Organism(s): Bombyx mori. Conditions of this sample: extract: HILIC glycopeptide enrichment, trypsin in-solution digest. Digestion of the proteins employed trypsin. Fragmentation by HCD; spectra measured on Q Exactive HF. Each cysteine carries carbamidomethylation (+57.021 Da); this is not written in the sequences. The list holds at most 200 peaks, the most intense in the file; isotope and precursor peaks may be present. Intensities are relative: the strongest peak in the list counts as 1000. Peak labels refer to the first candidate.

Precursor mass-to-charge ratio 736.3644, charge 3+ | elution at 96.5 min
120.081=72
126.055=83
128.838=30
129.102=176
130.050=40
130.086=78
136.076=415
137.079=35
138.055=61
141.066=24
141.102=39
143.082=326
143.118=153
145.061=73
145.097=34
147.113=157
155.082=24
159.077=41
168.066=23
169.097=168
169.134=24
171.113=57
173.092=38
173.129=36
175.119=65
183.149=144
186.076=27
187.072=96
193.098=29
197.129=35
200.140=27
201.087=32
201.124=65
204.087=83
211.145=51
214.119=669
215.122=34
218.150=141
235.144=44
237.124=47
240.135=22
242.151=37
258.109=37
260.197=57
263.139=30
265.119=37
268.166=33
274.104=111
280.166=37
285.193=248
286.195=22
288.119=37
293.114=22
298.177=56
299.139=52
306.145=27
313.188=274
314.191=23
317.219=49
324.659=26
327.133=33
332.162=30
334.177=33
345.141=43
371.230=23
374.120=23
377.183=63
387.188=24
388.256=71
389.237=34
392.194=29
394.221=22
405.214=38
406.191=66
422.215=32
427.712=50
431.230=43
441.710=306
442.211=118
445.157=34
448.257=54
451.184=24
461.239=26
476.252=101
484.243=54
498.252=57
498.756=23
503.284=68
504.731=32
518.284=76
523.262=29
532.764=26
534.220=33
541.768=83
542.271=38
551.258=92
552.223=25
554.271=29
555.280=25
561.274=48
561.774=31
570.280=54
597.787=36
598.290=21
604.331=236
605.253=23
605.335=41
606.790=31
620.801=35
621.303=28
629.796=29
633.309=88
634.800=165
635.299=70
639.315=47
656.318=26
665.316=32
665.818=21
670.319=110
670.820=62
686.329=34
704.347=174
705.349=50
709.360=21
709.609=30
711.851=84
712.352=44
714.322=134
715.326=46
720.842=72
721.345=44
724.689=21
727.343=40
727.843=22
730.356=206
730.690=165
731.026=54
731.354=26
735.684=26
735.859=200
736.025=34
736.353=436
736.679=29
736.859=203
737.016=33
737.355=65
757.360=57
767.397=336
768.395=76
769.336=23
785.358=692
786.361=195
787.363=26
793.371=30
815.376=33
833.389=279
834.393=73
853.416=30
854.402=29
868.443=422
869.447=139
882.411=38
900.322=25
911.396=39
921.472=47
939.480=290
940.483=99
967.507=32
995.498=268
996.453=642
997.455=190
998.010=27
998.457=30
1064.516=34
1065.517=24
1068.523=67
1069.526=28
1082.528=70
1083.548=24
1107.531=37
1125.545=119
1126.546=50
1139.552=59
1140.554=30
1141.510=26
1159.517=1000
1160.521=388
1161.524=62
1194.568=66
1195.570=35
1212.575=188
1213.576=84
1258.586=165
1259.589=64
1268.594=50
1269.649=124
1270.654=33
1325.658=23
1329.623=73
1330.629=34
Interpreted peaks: 129.102 y(1)-H2O | 130.086 y(1)-NH3 | 136.076 imm Y | 137.079 imm Y 13C | 141.102 int AP-CO | 143.118 a(2) | 145.061 int SG | 145.097 int AT-CO | 147.113 y(1) | 155.082 int AT-H2O | 159.077 int GE-CO | 169.097 int AP | 171.113 b(2) | 173.092 int AT | 183.149 int PI-CO | 187.072 int GE | 200.140 y(2)-H2O | 201.087 int EA | 201.124 y(2)-NH3 | 211.145 int PI | 218.150 y(2) | 237.124 int TY-CO | 242.151 int AVA | 258.109 int GEA | 265.119 int TY | 274.104 int SGE | 280.166 int PIS-H2O | 288.119 int TDA | 293.114 int EY | 298.177 int PIS | 317.219 y(3) | 332.162 int YAP | 345.141 int SGEA | 371.230 y(4)-NH3 | 387.188 int ISGE | 388.256 y(4) | 394.221 a(4) | 422.215 b(4) | 441.710 b(8)^2 | 442.211 b(8)^2 13C | 451.184 int YTDA | 461.239 y(9)-H2O^2 | 484.243 int PISGE | 498.252 b(9)^2 | 498.756 b(9)^2 13C | 503.284 y(5) | 523.262 a(5) | 532.764 b(10)-H2O^2 | 541.768 b(10)^2 | 542.271 b(10)^2 13C | 551.258 b(5) | 554.271 y(11)-H2O^2 | 555.280 int PISGEA | 561.274 b(11)-H2O^2 | 561.774 b(11)-H2O^2 13C | 570.280 b(11)^2 | 597.787 y(12)-H2O^2 | 598.290 y(12)-H2O^2 13C | 604.331 y(6) | 605.335 y(6) 13C | 606.790 y(12)^2 | 634.800 b(12)^2 | 635.299 b(12)^2 13C | 670.319 b(13)^2 | 670.820 b(13)^2 13C | 686.329 a(6) | 714.322 b(6) | 715.326 b(6) 13C | 720.842 b(14)^2 | 721.345 b(14)^2 13C | 730.356 precursor-H2O^3 | 730.690 precursor-H2O^3 13C | 731.026 precursor-H2O^3 13C2 | 731.354 precursor-H2O^3 13C3 | 757.360 a(7) | 767.397 y(7) | 768.395 y(7) 13C | 785.358 b(7) | 786.361 b(7) 13C | 787.363 b(7) 13C2 | 793.371 b(15)-H2O^2 | 868.443 y(8) | 869.447 y(8) 13C | 882.411 b(8) | 921.472 y(9)-H2O | 939.480 y(9) | 940.483 y(9) 13C | 967.507 a(9) | 995.498 b(9) | 1064.516 b(10)-H2O | 1065.517 b(10)-H2O 13C | 1068.523 y(10) | 1069.526 y(10) 13C | 1082.528 b(10) | 1107.531 y(11)-H2O | 1125.545 y(11) | 1126.546 y(11) 13C | 1139.552 b(11) | 1140.554 b(11) 13C | 1194.568 y(12)-H2O | 1195.570 y(12)-H2O 13C | 1212.575 y(12) | 1213.576 y(12) 13C | 1268.594 b(12) | 1325.658 y(13)
Best match: GLNHEYAPISGEATYTDAVAK
Certainty: 0.99
Mods: none
Molecular formula: C97H147N25O34
Calculated monoisotopic mass: 2206.0542 Da
Matched intensity: 52%
Bonds covered: 18 of 20
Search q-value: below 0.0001
Source protein: Aspartate aminotransferase (732869, Q1HQC7)
Location: 92-112
Residues whose order the peaks leave open: G1-L2, N3-H4
Another precursor seems to contribute: AAAVYYEADEELK (2+, m/z 736.35): 143.082 b(2) | 214.119 b(3) | 260.197 y(2) | 313.188 b(4) | 389.237 y(3) | 476.252 b(5) | 518.284 y(4) | 633.309 y(5) | 639.315 b(6) | 704.347 y(6) | 833.389 y(7) | 996.453 y(8) | 1159.517 y(9) | 1258.586 y(10) | 1329.623 y(11)